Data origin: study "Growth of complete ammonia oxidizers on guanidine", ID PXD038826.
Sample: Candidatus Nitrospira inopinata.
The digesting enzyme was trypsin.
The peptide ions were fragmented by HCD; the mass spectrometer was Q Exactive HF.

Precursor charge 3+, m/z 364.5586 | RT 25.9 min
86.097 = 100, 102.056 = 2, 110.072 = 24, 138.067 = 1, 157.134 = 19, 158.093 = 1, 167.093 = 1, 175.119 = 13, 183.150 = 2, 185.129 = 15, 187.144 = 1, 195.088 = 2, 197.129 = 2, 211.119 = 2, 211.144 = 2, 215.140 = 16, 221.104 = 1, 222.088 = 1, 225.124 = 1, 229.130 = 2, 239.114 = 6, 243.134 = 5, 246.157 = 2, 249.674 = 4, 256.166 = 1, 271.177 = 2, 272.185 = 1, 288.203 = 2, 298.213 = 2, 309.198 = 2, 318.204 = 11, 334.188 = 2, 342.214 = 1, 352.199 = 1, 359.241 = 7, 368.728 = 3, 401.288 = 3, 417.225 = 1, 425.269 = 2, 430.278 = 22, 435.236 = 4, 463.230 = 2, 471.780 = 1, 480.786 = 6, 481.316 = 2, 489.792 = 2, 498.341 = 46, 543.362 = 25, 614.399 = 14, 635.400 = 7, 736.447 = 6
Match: IELTHPLIR
P(correct): 50%
Lower-ranked matches: IELTHPLLR, probability 50%
The I/L forms fit the peaks equally well.
Fragment ions for the leading candidate: immonium L/I at 86.097, immonium E at 102.056, immonium H at 110.072, y1-NH3+ at 158.093, y1+ at 175.119, internal PL-CO at 183.150, internal TH-CO at 211.119, internal PL at 211.144, a2+ at 215.140, internal TH-H2O at 221.104, b2-H2O+ at 225.124, internal TH at 239.114, b2+ at 243.134, y4++ at 249.674, y2-NH3+ at 271.177, y2+ at 288.203, y5++ at 318.204, internal LTH-H2O at 334.188, internal LTH at 352.199, y6++ at 368.728, y3+ at 401.288, y7++ at 425.269, y8-H2O++ at 480.786, y4-NH3+ at 481.316, y8++ at 489.792, y4+ at 498.341, y5+ at 635.400, y6+ at 736.447
Likely co-fragmented peptide: LAIALAR [z=2] - b2+ at 185.129, y2+ at 246.157, b3+ at 298.213, y3+ at 359.241, y4+ at 430.278, y5+ at 543.362, y6+ at 614.399